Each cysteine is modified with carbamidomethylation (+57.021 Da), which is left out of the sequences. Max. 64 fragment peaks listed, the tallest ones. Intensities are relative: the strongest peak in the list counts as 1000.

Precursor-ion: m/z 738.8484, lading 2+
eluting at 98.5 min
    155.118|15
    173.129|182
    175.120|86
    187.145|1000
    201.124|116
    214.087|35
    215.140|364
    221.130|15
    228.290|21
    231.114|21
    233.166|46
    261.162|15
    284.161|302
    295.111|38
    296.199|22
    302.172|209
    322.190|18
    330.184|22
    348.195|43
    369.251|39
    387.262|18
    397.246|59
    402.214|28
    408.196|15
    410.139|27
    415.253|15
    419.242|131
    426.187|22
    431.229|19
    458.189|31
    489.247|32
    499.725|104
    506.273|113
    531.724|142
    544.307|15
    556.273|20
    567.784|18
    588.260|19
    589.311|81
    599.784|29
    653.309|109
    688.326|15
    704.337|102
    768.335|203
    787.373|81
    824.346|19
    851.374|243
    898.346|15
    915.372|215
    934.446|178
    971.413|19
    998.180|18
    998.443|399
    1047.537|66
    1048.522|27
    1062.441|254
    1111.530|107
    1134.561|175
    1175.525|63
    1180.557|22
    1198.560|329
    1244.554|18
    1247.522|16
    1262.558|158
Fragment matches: 173.129 is int. LS-CO | 175.120 is y1 | 187.145 is a2 | 201.124 is int. LS | 215.140 is b2 | 233.166 is int. LF-CO | 261.162 is int. LF | 284.161 is b3-H2O | 295.111 is int. FM[+15.9949] | 302.172 is b3 | 322.190 is y2 | 330.184 is int. SLF-H2O | 348.195 is int. SLF | 387.262 is a4 | 397.246 is b4-H2O | 402.214 is y3-NH3 | 408.196 is int. LFM[+15.9949] | 410.139 is int. FM[+15.9949]D | 415.253 is b4 | 419.242 is y3 | 458.189 is y7^2 | 489.247 is y4-NH3 | 499.725 is y8-CH4SO^2 | 506.273 is y4 | 531.724 is y8^2 | 588.260 is y9^2 | 589.311 is y5-CH4SO | 653.309 is y5 | 688.326 is y11^2 | 704.337 is y6-CH4SO | 768.335 is y6 | 851.374 is y7-CH4SO | 898.346 is y7-NH3 | 915.372 is y7 | 998.443 is y8-CH4SO | 1062.441 is y8 | 1111.530 is y9-CH4SO | 1175.525 is y9 | 1198.560 is y10-CH4SO | 1244.554 is y10-H2O | 1262.558 is y10
Potential peptides:
1. TLSLFM[+15.9949]DM[+15.9949]SPFR (99%)
Elemental formula: C65H101N15O20S2 | Mass error: +2.3 ppm | Explained intensity: 86% | Backbone bonds with an ion: 11 of 11 | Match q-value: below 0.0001 | Observed mass: 1475.682 Da

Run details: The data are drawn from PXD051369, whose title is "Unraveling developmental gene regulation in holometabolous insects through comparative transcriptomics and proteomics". Species: Bombyx mori. Recorded for this sample: material: whole animal; time: pupa, day 3 post-pupation; stage: pupa. Proteins were subjected to digestion with trypsin. The measurements used Orbitrap Exploris 480 as the mass spectrometer and HCD for fragmentation.